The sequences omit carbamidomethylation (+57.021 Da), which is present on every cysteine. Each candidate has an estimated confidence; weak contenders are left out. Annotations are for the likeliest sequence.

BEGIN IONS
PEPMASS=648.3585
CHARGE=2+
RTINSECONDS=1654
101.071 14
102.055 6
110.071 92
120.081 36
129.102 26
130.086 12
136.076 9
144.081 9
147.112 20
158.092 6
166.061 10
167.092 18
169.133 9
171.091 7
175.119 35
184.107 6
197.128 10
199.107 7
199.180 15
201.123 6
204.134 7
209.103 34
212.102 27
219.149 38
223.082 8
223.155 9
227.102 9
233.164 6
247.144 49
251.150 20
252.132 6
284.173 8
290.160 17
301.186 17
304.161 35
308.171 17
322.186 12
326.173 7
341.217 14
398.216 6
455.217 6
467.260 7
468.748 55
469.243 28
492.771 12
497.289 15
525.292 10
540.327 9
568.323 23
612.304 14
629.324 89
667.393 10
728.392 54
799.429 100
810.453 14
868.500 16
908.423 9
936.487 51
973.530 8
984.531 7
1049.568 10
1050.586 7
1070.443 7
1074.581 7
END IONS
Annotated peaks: 175.12 -> y(1) +R, 304.16 -> y(2) +E, 629.32 -> y(5) +PVE, 728.39 -> y(6) +V, 799.43 -> y(7) +A, 936.49 -> y(8) +H, 468.75 -> y(8)²⁺, 1049.57 -> y(9) +I, 525.29 -> y(9)²⁺, 247.14 -> b(2) +VF, 497.29 -> b(4) +IH, 568.32 -> b(5) +A, 667.39 -> b(6) +V, 158.09 -> y(1)-NH3, 219.15 -> a(2), 540.33 -> a(5), 169.13 -> int VP-CO, 197.13 -> int VP, 209.10 -> int HA, 223.16 -> int IH-CO, 251.15 -> int IH, 308.17 -> int HAV, 322.19 -> int IHA, 326.17 -> int PVE, 398.22 -> int FIH, 102.06 -> imm(E), 110.07 -> imm(H), 120.08 -> imm(F)
Peptide call: VFIHAVPVEER, secure
Mods: none
Chemical formula: C60H94N16O16
Monoisotopic mass: 1294.7034 Da
Intensity explained: 67%
Bonds covered: 7 of 10
Protein match: Heterogeneous nuclear ribonucleoprotein U-like protein 2 (HNRNPUL2, Q1KMD3)
Residues: 429-439
Organism: Homo sapiens
Measured neutral mass: 1294.702 Da
Residues the ladder does not order: V1-F2, P7-E9

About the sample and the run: organism=Homo sapiens. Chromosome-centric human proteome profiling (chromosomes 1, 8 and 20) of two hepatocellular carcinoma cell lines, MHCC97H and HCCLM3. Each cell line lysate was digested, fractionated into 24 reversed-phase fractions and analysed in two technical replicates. The sample: run type: fraction series; strain: MHCC97H; material: cells; health: hepatocellular carcinoma; method: Q Exactive, data-dependent LC-MS/MS. Fragmentation type: HCD.